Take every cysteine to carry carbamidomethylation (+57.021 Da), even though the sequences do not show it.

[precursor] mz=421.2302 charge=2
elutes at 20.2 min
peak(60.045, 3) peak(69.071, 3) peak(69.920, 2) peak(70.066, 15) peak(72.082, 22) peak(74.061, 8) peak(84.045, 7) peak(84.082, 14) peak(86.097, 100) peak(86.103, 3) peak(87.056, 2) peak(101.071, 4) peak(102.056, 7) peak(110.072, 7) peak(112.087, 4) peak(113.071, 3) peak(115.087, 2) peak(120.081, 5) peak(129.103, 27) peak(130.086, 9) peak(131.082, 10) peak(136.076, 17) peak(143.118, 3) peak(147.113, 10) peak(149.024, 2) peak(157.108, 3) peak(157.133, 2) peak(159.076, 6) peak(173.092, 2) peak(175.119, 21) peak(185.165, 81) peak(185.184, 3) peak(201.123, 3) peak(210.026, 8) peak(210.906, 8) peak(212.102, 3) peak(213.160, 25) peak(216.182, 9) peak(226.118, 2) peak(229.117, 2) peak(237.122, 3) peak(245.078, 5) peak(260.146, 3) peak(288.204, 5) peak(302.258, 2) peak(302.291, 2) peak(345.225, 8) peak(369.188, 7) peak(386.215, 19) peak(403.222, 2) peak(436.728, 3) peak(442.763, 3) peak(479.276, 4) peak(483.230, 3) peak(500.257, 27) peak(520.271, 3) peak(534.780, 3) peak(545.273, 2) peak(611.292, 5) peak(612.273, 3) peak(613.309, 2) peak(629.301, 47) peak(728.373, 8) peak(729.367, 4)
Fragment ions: 86.097 [imm L/I]; 185.165 [a2]; 629.301 [y5]; 500.257 [y4]; 213.160 [b2]; 72.082 [imm V]; 175.119 [y1]; 386.215 [y3]; 70.066 [imm P]; 728.373 [y6]; 102.056 [imm E]; 84.045 [imm E-H2O]; 369.188 [y3-NH3]; 611.292 [y5-H2O]; 112.087 [imm R-NH3]; 483.230 [y4-NH3]; 212.102 [internal-NP]; 612.273 [y5-NH3]; 157.108 [y1-H2O]; 201.123 [internal-VE-CO]; 229.117 [internal-VE]; 87.056 [imm N]
Call: IVENPNR
Confidence: 0.98
PTMs: none; Share of listed intensity explained: 65%; Protein match: G-rich sequence factor 1 (Esi_0003_0002, D7FVS6); Position in protein: 241-247

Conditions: Sample origin: Ectocarpus siliculosus. Experimental condition: strain: Ec32; material: histones from isolated nuclei; extract: acid-extracted histones, SDS-PAGE gel band, protease digest. The enzyme used for digestion was trypsin. MS2 spectra: HCD, acquired on Q Exactive HF-X.